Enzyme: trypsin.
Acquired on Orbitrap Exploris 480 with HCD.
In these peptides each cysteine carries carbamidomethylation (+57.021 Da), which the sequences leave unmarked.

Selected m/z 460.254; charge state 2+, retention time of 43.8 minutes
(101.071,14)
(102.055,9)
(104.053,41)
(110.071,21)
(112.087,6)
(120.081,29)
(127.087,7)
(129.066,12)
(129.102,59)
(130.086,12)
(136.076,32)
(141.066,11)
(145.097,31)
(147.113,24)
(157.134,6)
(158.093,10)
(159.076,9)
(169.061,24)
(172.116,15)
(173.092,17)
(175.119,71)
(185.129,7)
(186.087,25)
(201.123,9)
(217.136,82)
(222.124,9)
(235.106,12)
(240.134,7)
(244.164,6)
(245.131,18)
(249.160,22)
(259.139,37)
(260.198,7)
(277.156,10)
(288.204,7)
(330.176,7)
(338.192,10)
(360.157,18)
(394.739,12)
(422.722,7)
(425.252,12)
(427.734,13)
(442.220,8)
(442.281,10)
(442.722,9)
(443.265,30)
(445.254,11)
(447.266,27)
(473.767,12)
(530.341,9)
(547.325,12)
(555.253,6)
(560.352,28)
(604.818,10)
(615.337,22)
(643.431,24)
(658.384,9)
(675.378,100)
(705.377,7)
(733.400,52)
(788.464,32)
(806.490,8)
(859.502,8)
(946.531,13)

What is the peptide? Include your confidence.
MLDLSGRK
Probability: 99%

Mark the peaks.
- imm(M), 104.053
- imm(R-17), 112.087
- y1-18, 129.102
- y1-17, 130.086
- y1, 147.113
- a2, 217.136
- b2, 245.131
- y6^2, 338.192
- b3, 360.157
- y7^2, 394.739
- y4, 447.266
- y5, 560.352
- y6, 675.378
- y7, 788.464